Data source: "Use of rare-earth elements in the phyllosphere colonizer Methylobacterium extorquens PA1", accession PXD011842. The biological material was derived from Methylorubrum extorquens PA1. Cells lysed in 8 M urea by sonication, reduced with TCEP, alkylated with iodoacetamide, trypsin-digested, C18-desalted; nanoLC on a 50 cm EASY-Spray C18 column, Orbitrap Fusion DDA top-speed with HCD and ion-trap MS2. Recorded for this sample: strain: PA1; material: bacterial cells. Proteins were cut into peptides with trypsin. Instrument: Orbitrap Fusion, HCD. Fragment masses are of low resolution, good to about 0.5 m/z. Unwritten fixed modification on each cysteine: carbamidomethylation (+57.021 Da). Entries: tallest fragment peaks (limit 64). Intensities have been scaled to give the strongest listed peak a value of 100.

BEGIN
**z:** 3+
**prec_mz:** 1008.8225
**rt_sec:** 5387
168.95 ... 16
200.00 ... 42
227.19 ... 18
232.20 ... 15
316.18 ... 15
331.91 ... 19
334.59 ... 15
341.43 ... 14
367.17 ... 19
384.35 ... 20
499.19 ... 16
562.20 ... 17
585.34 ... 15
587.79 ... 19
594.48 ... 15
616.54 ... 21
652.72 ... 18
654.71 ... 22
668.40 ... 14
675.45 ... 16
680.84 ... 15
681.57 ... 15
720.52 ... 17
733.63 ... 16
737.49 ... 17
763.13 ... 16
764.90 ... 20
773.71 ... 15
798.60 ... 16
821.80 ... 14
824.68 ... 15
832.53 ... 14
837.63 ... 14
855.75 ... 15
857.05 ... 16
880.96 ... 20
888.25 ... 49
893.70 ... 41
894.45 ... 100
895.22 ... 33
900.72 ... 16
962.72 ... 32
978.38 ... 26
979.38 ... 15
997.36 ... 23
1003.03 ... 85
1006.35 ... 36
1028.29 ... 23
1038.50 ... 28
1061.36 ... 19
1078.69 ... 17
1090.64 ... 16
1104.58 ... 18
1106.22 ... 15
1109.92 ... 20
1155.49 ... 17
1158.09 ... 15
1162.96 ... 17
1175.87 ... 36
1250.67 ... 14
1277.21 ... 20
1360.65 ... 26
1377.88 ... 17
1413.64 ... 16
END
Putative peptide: QAALAETFDERQNAYAALVDDGIAQMGR
Assignment confidence: 98%
Modified residues: none
Share of listed intensity explained: 31%
Backbone bonds with an ion: 12 of 27
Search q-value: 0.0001
Protein: Apolipoprotein A1/A4/E (TK0001_0848, A0A2N9AJV8)
Observed mass: 3023.446 Da
Fragment assignments:
* 200.00 = b2
* 232.20 = y2
* 367.17 = b4-17 or y7^2+
* 384.35 = b4
* 562.20 = y5
* 587.79 = y11^2+
* 668.40 = b7-17
* 675.45 = y6
* 680.84 = b12^2+
* 773.71 = b14^2+
* 832.53 = b8
* 962.72 = y9
* 1003.03 = parent-18^3+
* 1061.36 = y10
* 1175.87 = b22^2+
* 1360.65 = b12
* 1377.88 = y25^2+
* 1413.64 = y26^2+